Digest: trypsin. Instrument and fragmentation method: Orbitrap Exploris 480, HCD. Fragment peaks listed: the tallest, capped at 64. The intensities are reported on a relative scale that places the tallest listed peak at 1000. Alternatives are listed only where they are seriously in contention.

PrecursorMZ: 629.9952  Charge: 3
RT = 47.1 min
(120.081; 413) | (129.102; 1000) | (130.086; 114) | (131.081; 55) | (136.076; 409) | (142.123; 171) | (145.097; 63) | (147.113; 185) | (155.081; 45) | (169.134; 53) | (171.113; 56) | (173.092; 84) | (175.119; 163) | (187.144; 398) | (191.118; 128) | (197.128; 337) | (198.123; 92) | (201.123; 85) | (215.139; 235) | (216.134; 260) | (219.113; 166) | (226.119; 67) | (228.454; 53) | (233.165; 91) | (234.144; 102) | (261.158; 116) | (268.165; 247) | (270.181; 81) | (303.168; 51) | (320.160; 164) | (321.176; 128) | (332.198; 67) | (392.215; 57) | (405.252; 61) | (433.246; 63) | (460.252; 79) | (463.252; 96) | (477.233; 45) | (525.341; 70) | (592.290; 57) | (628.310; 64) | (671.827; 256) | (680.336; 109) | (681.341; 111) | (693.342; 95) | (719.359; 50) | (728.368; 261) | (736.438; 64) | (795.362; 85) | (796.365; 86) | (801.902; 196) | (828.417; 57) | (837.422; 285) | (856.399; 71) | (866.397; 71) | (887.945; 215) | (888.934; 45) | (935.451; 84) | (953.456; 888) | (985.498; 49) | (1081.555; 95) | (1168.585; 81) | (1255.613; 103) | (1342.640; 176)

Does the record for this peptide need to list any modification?
Negative.

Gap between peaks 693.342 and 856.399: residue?
The observed gap, 163.057, agrees with the residue mass of tyrosine (Y), 163.063.

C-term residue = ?
Lysine, symbol K.

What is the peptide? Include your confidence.
* ITAFLSSSKPYTEAASSK: 99%

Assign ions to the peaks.
120.081: immonium F
129.102: y1-H2O
130.086: y1-NH3
136.076: immonium Y
145.097: internal-TA-CO
147.113: y1
155.081: internal-TA-H2O
173.092: internal-TA
187.144: a2
191.118: internal-AF-CO
197.128: b2-H2O
201.123: internal-LS
215.139: b2
216.134: y2-H2O
219.113: internal-AF
233.165: internal-FL-CO
234.144: y2
261.158: internal-FL
268.165: b3-H2O
303.168: y3-H2O
320.160: internal-TAF
321.176: y3
332.198: internal-AFL
392.215: y4
405.252: a4
433.246: b4
463.252: y5
477.233: y9^2
592.290: y6
628.310: y12^2
671.827: y13^2
693.342: y7
719.359: y14-H2O^2
728.368: y14^2
801.902: y15^2
828.417: y16-H2O^2
837.422: y16^2
856.399: y8
887.945: y17^2
935.451: y9-H2O
953.456: y9
1081.555: y10
1168.585: y11
1255.613: y12
1342.640: y13
Likely also present: SKPGAAMVEM[Oxidation]ADGYAVDR/3 at m/z 628.63, with y1 175.119, y4 460.252, y6 680.336, y7 795.362, y8 866.397